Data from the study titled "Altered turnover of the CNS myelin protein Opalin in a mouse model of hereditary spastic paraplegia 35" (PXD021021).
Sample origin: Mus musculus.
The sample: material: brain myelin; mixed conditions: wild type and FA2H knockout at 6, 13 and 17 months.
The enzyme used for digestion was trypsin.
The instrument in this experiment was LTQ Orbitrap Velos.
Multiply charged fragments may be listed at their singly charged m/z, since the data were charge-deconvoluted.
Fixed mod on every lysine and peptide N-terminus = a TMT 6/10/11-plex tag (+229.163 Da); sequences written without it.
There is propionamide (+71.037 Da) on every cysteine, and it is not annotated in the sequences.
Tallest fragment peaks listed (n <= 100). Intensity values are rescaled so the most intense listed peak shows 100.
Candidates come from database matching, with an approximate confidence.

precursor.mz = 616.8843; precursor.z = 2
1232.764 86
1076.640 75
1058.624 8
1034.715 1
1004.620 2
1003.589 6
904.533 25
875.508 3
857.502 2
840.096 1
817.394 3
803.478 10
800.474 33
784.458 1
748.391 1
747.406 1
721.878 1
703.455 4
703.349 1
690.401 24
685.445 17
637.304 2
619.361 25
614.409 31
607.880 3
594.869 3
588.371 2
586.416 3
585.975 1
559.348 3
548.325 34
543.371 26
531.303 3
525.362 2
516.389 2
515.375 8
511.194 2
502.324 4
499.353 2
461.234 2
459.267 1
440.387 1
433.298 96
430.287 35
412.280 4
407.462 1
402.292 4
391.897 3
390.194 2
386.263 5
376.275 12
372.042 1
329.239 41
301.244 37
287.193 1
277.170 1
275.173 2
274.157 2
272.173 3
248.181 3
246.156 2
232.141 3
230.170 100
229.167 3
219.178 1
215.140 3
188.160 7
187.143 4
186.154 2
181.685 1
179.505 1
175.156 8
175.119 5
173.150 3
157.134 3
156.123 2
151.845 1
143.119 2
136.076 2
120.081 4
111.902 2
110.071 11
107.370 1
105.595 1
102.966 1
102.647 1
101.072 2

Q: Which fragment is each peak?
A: 376.275 y1 +K; 433.298 y2 +G; 548.325 y3 +N(deam); 619.361 y4 +A; 690.401 y5 +A; 803.478 y6 +L; 904.533 y7 +T; 329.239 b1 +V; 430.287 b2 +T; 543.371 b3 +L; 614.409 b4 +A; 685.445 b5 +A; 800.474 b6 +N(deam); 857.502 b7 +G; 531.303 y3-NH3; 412.280 b2-H2O; 525.362 b3-H2O; 301.244 a1; 402.292 a2; 515.375 a3; 586.416 a4; 607.880 p-H2O(2+); 1232.764 p; 187.143 internal TL-CO; 215.140 internal TL; 230.170 cleaved tag

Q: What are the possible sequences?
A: {"VTLAAN(deam)GK": "near certain, 99%"}

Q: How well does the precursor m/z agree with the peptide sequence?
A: The error is -0.1 ppm relative to the theoretical m/z of 616.8844.

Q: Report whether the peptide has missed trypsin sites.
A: The peptide contains none.